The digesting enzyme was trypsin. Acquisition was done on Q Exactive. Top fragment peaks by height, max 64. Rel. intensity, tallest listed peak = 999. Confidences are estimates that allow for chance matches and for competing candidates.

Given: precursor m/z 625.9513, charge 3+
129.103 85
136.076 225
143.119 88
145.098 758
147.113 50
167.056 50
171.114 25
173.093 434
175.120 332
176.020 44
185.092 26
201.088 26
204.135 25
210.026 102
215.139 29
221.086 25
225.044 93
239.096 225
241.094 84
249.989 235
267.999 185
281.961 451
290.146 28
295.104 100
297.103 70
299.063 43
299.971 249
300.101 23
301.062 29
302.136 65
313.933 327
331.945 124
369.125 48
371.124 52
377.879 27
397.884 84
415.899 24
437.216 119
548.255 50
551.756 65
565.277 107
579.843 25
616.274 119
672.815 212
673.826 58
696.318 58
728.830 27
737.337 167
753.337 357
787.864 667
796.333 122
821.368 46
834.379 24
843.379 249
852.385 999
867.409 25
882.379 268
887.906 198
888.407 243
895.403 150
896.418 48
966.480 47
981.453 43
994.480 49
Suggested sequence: TAETELEVVEGMQFDR with a sodium ion in place of a proton (+21.982 Da) (unlocalised)
Estimated confidence: 90%
Fragment annotation: 145.098 a2, 173.093 b2, 175.120 y1, 201.088 AE internal, 290.146 y2, 302.136 b3, 437.216 y3, 548.255 y4-17, 565.277 y4, 616.274 y10^2+, 672.815 y11^2+, 696.318 y5, 728.830 y12-17^2+, 737.337 y12^2+, 753.337 y6, 787.864 y13^2+, 796.333 b7, 843.379 y14-18^2+, 852.385 y14^2+, 867.409 a8, 882.379 y7, 887.906 y15^2+, 888.407 y15^2+ iso1, 895.403 b8, 966.480 a9, 981.453 y8, 994.480 b9